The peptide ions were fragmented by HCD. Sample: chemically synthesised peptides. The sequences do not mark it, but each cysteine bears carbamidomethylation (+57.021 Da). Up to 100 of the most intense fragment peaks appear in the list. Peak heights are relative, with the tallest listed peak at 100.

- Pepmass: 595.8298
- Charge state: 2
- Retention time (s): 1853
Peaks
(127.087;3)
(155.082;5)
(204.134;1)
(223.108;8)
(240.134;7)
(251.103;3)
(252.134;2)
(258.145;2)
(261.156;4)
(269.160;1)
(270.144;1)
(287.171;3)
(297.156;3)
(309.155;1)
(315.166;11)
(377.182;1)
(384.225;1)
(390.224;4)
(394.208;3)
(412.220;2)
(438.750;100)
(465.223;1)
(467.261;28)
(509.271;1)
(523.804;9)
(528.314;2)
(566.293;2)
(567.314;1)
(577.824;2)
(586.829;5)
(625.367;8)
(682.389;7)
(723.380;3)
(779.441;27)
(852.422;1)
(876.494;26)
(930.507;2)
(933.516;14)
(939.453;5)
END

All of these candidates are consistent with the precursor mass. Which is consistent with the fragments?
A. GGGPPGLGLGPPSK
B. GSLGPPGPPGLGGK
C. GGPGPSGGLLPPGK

B. Matching b and y ions: 1 for A, 19 for B and 2 for C.

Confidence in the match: 0.99
Assigned peaks: 127.087: internal GP-CO | 155.082: internal GP | 204.134: y2 | 240.134: b3-H2O | 252.134: internal GPP | 258.145: b3 | 261.156: y3 | 287.171: a4 | 297.156: b4-H2O | 309.155: internal GPPG | 315.166: b4 | 384.225: a5 | 390.224: y9 2+ | 394.208: b5-H2O | 412.220: b5 | 438.750: y10 2+ | 467.261: y11 2+ | 509.271: b6 | 523.804: y12 2+ | 528.314: y6 | 566.293: b7 | 567.314: y13 2+ | 586.829: parent-H2O 2+ | 625.367: y7 | 682.389: y8 | 779.441: y9 | 876.494: y10 | 930.507: b11 | 933.516: y11